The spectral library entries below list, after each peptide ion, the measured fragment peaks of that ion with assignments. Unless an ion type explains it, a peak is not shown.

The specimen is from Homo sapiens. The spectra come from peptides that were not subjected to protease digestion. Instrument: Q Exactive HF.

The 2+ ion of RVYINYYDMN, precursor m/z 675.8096
mz: 104.053 | rel: 80 | assignment: immonium M
mz: 133.061 | rel: 100 | assignment: y1+
mz: 136.075 | rel: 97 | assignment: immonium Y
mz: 228.134 | rel: 7 | assignment: internal IN
mz: 247.074 | rel: 11 | assignment: y2-NH3+
mz: 264.101 | rel: 25 | assignment: y2+
mz: 279.096 | rel: 16 | assignment: internal YD
mz: 419.239 | rel: 11 | assignment: b3+
mz: 442.160 | rel: 9 | assignment: internal YYD
mz: 504.326 | rel: 9 | assignment: a4+
mz: 532.322 | rel: 11 | assignment: b4+
mz: 646.366 | rel: 37 | assignment: b5+
mz: 781.433 | rel: 32 | assignment: a6+
mz: 809.427 | rel: 24 | assignment: b6+
mz: 1070.485 | rel: 10 | assignment: b8-NH3+
mz: 1087.520 | rel: 95 | assignment: b8+
Posterior probability: 99%

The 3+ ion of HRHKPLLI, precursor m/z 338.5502
mz: 84.081 | rel: 12 | assignment: immonium K-NH3
mz: 86.097 | rel: 100 | assignment: immonium L/I
mz: 110.072 | rel: 17 | assignment: immonium H
mz: 132.102 | rel: 25 | assignment: y1+
mz: 294.167 | rel: 8 | assignment: b2+
mz: 328.691 | rel: 5 | assignment: b5++
mz: 385.232 | rel: 15 | assignment: b6++
mz: 441.772 | rel: 7 | assignment: b7++
mz: 559.321 | rel: 5 | assignment: b4+
Posterior probability: 99%